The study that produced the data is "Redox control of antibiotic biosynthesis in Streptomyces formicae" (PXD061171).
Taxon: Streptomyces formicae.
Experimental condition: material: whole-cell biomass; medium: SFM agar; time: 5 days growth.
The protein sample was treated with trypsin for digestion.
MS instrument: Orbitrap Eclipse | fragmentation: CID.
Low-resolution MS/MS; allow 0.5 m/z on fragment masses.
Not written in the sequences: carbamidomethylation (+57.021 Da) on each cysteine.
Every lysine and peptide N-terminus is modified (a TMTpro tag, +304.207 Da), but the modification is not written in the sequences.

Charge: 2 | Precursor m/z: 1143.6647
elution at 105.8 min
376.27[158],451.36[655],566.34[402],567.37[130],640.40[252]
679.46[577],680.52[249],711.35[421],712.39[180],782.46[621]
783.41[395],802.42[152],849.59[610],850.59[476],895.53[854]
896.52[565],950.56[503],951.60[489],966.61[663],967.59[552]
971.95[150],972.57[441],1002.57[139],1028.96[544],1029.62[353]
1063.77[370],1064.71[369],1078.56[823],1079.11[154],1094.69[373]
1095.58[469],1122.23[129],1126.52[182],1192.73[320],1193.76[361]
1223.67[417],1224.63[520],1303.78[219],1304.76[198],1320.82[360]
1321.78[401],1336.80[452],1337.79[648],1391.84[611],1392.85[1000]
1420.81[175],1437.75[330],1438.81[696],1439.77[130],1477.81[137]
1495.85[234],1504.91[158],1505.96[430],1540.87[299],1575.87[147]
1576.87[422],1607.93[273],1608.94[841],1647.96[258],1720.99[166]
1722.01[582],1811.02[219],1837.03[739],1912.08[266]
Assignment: ATYAALAQELTGIIDK
Confidence: 99%
Modified residues: only the fixed ones
Precursor mass error: +0.9 ppm
Explained intensity: 47%
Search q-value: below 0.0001
Organism: Streptomyces formicae
Order not shown by the fragments: T2-Y3, G12-I13
Peak assignments: 376.27 b(1) | 451.36 y(1) | 566.34 y(2) | 567.37 y(2) 13C | 640.40 b(3) | 679.46 y(3) | 680.52 y(3) 13C | 711.35 b(4) | 712.39 b(4) 13C | 782.46 b(5) | 783.41 b(5) 13C | 849.59 y(5) | 895.53 b(6) | 896.52 b(6) 13C | 950.56 y(6) | 966.61 b(7) | 1063.77 y(7) | 1094.69 b(8) | 1192.73 y(8) | 1223.67 b(9) | 1303.78 y(9)-NH3 | 1304.76 y(9)-NH3 13C | 1320.82 y(9) | 1336.80 b(10) | 1391.84 y(10) | 1420.81 b(11)-NH3 | 1437.75 b(11) | 1477.81 b(12)-NH3 | 1504.91 y(11) | 1575.87 y(12) | 1607.93 b(13) | 1720.99 b(14)